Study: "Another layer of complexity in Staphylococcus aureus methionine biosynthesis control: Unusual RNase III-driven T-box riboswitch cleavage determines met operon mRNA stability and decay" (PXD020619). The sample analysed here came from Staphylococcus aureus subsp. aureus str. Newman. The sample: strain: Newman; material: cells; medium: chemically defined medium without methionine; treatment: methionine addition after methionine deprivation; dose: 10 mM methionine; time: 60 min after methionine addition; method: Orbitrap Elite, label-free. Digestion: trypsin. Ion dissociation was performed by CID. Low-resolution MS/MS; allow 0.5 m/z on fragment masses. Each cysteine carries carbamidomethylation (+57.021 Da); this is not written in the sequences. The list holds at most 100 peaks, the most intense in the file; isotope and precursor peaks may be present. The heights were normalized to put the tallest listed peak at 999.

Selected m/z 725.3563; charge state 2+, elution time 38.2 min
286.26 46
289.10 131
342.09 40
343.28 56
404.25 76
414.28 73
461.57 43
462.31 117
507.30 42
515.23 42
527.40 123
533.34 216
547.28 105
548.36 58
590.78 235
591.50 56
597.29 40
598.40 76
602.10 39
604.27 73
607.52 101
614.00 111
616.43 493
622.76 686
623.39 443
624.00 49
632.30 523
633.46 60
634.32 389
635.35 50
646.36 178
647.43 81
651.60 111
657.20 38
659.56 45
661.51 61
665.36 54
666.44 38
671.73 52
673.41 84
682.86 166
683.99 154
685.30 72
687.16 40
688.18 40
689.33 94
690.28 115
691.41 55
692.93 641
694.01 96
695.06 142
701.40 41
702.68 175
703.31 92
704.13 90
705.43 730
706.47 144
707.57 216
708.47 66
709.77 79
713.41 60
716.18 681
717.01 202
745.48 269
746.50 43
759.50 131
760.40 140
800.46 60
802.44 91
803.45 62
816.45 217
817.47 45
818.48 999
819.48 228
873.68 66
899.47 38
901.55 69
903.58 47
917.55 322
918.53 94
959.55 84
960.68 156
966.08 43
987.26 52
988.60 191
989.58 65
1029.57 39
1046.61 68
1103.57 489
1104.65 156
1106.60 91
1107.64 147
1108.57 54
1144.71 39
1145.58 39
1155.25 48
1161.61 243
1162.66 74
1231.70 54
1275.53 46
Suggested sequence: SMKDAVLATEDNR
How sure: near certain, 99%
PTMs: none
Theoretical neutral mass: 1448.6929 Da
Precursor error: +3.5 ppm
Explained intensity: 50%
Bond coverage: 9 of 12
Organism: Staphylococcus aureus
Labelled peaks:
- y7+, 818.48
- y6+, 705.43
- precursor-H2O++, 716.18
- b6+, 632.30
- y11++, 616.43
- y10+, 1103.57
- y5+, 634.32
- y8+, 917.55
- b7+, 745.48
- b11+, 1161.61
- y7+ isotope, 819.48
- b8+, 816.45
- y4+ or b5+, 533.34
- y9+, 988.60
- y10+ isotope, 1104.65
- y6+ isotope, 706.47
- y2+, 289.10
- b4+, 462.31
- y11-H2O++, 607.52
- y8+ isotope, 918.53
- y3+, 404.25
- b11+ isotope, 1162.66
- b10+, 1046.61
- y9+ isotope, 989.58
- b6+ isotope, 633.46
- y7-H2O+, 800.46
- y11+, 1231.70
- y5+ isotope, 635.35
- b8+ isotope, 817.47
- b7+ isotope, 746.50
- b10-NH3+, 1029.57